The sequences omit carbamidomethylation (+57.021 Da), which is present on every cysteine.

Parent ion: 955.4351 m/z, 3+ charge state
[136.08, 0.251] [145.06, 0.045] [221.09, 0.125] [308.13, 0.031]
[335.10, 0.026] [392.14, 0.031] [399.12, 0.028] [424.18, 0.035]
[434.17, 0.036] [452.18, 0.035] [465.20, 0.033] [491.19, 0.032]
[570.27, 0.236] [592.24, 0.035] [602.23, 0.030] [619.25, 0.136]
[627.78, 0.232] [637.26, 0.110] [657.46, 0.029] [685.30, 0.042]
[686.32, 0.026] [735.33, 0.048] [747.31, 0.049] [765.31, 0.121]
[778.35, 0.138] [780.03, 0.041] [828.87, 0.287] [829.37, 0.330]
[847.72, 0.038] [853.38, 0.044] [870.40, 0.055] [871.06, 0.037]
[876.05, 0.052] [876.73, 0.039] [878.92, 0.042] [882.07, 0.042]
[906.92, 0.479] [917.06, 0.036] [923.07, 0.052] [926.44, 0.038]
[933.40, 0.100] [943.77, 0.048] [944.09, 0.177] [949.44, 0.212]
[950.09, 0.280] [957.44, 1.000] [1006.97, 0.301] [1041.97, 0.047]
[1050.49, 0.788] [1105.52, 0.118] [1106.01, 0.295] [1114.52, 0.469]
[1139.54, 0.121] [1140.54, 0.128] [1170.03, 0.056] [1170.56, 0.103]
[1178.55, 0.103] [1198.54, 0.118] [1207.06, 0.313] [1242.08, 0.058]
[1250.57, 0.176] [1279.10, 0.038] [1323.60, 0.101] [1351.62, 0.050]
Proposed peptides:
1. YGSGSGQQSVTGVTSVDDSN[+0.9840]SYWRIRG	90%
Cleavages seen: 15 of 26
Species: Homo sapiens
Measured neutral mass: 2863.283 Da
Order not shown by the fragments: Y1-G2, G12-V13, S15-V16, S19-G27
Assigned peaks: 957.44 y17 2+, 1050.49 y19 2+, 906.92 y16 2+, 1114.52 y20 2+, 829.37 y14 2+ isotope, 1207.06 y22 2+, 1006.97 y18 2+, 1106.01 y20-NH3 2+, 828.87 y14 2+, 136.08 immonium Y, 570.27 y9 2+, 627.78 y10 2+, 949.44 precursor-H2O 3+, 1250.57 y23 2+, 778.35 y13 2+, 619.25 b7-H2O, 1140.54 y9 isotope, 221.09 b2, 1139.54 y9, 765.31 b8, 1198.54 y22-NH3 2+, 1105.52 y20-H2O 2+, 637.26 b7, 1178.55 y21 2+, 933.40 b10-H2O, 1242.08 y23-NH3 2+, 1170.03 y21-NH3 2+, 1351.62 y11-H2O, 747.31 b8-H2O, 1041.97 y19-NH3 2+, 145.06 int. GS, 685.30 y11 2+, 882.07 y25 3+, 1279.10 y24 2+, 434.17 b5-H2O, 452.18 b5, 491.19 b6-H2O, 308.13 b3

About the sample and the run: The sample comes from Homo sapiens. Frag. method: HCD.